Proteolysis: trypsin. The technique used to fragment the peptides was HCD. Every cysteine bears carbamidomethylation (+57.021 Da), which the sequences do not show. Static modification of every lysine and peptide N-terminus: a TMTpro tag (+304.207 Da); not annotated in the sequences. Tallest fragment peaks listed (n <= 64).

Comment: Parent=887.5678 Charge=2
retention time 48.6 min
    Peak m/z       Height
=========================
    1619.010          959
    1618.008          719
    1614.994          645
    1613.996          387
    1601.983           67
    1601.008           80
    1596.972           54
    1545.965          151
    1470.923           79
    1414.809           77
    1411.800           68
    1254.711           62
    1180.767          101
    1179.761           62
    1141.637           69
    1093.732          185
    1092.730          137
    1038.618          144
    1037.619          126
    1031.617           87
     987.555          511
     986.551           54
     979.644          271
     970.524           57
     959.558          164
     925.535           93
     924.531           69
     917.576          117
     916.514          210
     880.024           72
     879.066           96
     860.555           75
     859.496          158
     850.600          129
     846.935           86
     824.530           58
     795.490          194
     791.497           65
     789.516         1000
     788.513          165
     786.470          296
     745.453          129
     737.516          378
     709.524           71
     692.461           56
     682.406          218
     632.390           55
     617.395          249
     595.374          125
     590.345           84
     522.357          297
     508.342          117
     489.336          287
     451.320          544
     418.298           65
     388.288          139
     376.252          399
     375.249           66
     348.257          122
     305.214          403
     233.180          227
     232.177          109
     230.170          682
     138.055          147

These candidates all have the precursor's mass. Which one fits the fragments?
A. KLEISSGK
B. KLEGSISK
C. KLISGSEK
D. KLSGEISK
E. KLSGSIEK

The answer is A, KLEISSGK.

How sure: secure, 99%
Peaks accounted for: y1 = 451.320, y2 = 508.342, y3 = 595.374, y4 = 682.406, y5 = 795.490, y6 = 924.531, y7 = 1037.619, b1 = 737.516, b2 = 850.600, b3 = 979.644, b4 = 1092.730, b5 = 1179.761, a1 = 709.524, intact tag = 305.214, y7 M+1 = 1038.618, b4 M+1 = 1093.732
Looks chimeric with: ALQQNGAPGIAK, 2+, precursor 888.54. Ions: b2 = 489.336, y2 = 522.357, b3 = 617.395, y4 = 692.461, b4 = 745.453, y5 = 789.516, b5 = 859.496, y6 = 860.555, b6 = 916.514, y7 = 917.576, b7 = 987.555, y8 = 1031.617, b10 = 1254.711